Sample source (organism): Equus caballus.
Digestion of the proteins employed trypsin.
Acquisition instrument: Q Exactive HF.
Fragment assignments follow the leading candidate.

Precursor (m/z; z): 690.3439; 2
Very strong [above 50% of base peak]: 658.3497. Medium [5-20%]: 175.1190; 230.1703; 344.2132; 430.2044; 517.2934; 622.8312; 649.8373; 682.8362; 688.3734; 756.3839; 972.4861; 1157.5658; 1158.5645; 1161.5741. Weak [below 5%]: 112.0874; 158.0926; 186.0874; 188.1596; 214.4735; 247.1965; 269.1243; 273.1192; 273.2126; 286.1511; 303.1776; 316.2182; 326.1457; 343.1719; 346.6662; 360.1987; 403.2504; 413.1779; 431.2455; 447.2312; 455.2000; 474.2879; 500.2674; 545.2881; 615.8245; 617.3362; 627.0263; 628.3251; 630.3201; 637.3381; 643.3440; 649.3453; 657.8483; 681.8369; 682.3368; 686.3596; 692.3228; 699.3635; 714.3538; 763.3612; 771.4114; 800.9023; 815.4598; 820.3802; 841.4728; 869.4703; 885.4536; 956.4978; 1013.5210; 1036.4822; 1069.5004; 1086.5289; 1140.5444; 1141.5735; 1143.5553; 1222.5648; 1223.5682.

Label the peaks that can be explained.
y1 +R 175.1190, y2 +Q 303.1776, y3 +G 360.1987, y4 +S 447.2312, y6 +GI 617.3362, y7 +A 688.3734, y10 +SNM(+15.99) 1036.4822, b1 +(+229.16)-N 344.2132, b2 +S 431.2455, b3 +N 545.2881, b4 +M(+15.99) 692.3228, b5 +A 763.3612, b6 +G 820.3802, y1-NH3 158.0926, y2-NH3 286.1511, y3-NH3 343.1719, y4-NH3 430.2044, y8-CH4SO 771.4114, y9-CH4SO 885.4536, y10-CH4SO 972.4861, b4-CH4SO 628.3251, b5-CH4SO 699.3635, b6-CH4SO 756.3839, b7-CH4SO 869.4703, b8-CH4SO 956.4978, b9-CH4SO 1013.5210, b10-CH4SO 1141.5735, a1 316.2182, a2 403.2504, a3 517.2934, p-CH4SO 2+ 658.3497, p-NH3 2+ 681.8369, internal-SGQ 273.1192, immonium R-NH3 112.0874, intact tag 230.1703, p-NH3 2+ isotope 682.3368

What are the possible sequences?
(+229.16)-NSNM(+15.99)AGISGQR (secure, 99%)